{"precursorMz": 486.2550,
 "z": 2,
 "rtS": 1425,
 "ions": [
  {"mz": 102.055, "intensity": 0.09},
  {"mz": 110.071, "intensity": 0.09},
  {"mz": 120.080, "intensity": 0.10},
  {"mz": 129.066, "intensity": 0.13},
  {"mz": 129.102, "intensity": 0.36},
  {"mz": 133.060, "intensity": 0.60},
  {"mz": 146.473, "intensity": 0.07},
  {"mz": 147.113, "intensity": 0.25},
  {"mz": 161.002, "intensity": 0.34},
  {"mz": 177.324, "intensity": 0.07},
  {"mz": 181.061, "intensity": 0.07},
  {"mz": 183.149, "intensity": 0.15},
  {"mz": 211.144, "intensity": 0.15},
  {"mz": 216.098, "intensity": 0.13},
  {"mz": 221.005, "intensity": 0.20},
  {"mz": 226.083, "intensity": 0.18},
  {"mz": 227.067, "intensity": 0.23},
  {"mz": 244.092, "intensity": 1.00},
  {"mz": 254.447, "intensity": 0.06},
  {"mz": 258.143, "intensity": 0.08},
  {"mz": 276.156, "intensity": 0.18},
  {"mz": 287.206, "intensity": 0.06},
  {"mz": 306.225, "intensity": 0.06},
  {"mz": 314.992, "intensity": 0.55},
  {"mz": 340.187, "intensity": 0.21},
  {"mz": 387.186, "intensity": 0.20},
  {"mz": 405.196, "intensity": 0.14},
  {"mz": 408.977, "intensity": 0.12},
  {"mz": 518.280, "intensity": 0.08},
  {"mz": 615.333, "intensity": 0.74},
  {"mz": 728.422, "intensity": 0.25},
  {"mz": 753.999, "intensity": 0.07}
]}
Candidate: DQLPLEEK
How sure: very high, 99%
Elemental formula: C42H70N10O16 | Monoisotopic mass: 970.4971 Da | Precursor error: -1.7 ppm | Intensity explained: 63% | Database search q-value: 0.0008
Interpreted peaks:
102.06 immonium E
129.10 y1-H2O
147.11 y1
183.15 internal-LP-CO
211.14 internal-LP
216.10 a2
226.08 b2-H2O
227.07 b2-NH3
244.09 b2
258.14 y2-H2O
276.16 y2
340.19 internal-PLE
387.19 y3-H2O
405.20 y3
518.28 y4
615.33 y5
728.42 y6

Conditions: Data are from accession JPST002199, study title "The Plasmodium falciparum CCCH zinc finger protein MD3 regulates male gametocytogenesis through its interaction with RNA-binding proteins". BioID proximity labelling in gametocytes, streptavidin enrichment of biotinylated proteins, then LC-MS/MS proteomics. Recorded for this sample: organism: Plasmodium falciparum. The enzyme used for digestion was trypsin. Dissociation method: HCD.